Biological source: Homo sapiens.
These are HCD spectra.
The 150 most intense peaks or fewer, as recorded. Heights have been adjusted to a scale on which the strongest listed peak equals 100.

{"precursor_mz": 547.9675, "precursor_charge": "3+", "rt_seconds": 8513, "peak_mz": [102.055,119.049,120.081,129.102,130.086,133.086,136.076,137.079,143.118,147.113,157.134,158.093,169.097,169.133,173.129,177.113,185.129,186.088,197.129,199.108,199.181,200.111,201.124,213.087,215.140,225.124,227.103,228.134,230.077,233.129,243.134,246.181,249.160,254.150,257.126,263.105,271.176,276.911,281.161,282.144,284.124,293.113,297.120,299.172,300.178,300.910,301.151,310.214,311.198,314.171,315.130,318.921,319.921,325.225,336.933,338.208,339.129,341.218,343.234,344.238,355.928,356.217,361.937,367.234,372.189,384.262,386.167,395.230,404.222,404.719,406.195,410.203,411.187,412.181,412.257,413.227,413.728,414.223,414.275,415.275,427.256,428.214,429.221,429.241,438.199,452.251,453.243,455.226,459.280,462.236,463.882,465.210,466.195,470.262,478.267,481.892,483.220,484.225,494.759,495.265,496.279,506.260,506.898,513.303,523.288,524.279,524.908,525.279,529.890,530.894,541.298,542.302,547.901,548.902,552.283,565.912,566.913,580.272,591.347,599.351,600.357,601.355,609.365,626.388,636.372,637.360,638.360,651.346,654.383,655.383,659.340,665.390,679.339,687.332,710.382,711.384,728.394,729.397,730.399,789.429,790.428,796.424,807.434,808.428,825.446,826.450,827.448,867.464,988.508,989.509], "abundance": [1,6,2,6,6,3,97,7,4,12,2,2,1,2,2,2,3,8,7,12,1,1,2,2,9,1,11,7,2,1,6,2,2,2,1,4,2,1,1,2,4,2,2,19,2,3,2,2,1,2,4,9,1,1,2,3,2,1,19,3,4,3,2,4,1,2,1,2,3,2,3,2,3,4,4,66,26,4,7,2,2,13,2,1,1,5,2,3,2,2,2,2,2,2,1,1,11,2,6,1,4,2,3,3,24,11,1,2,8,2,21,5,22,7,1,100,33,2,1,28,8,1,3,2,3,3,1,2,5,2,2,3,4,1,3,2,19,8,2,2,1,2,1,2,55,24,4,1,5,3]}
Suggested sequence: ELINALYPEGQAPVK - firm, 99%
Molecular formula: C75H120N18O23 | Mass error: +2.0 ppm | Matched intensity: 64% | From protein: Transgelin-2 (TAGLN2, P37802) | Protein positions: 64-78 | Measured neutral mass: 1640.881 Da
What each peak is:
y1+: 147.113
y2+: 246.181
y3+: 343.234
y4+: 414.275
y6+: 599.351
y7+: 728.394
y8+: 825.446
y8++: 413.227
y9+: 988.508
y9++: 494.759
b2+: 243.134
b3+: 356.217
b4+: 470.262
b5+: 541.298
b6+: 654.383
y1-H2O+: 129.102
y1-NH3+: 130.086
y3-H2O+: 325.225
y7-H2O+: 710.382
y8-H2O+: 807.434
y8-NH3+: 808.428
y8-H2O++: 404.222
b2-H2O+: 225.124
b3-H2O+: 338.208
b4-H2O+: 452.251
b5-H2O+: 523.288
b6-H2O+: 636.372
b6-NH3+: 637.360
a1+: 102.055
a2+: 215.140
a5+: 513.303
a6+: 626.388
int(AL-CO): 157.134
int(NA-CO): 158.093
int(AP): 169.097
int(PV-CO): 169.133
int(AL): 185.129
int(NA): 186.088
int(PV): 197.129
int(PE-CO): 199.108
int(PE): 227.103
int(IN): 228.134
int(GQA): 257.126
int(PEG): 284.124
int(EGQ-H2O): 297.120
int(INA): 299.172
int(EGQ): 315.130
int(LIN): 341.218
int(EGQA): 386.167
int(PEGQ): 412.181
int(LINA): 412.257
int(NALY): 462.236
int(PEGQA): 483.220
int(PEGQAP): 580.272
imm Y: 136.076
imm Y isotope: 137.079
int(PE-CO) isotope: 200.111
y3+ isotope: 344.238
y8++ isotope: 413.728
y4+ isotope: 415.275
int(PEGQA) isotope: 484.225
b5+ isotope: 542.302
y6+ isotope: 600.357
y6+ 2nd isotope: 601.355
b6-NH3+ isotope: 638.360
b6+ isotope: 655.383
y7-H2O+ isotope: 711.384
y7+ isotope: 729.397
y7+ 2nd isotope: 730.399
y8+ isotope: 826.450
y8+ 2nd isotope: 827.448
y9+ isotope: 989.509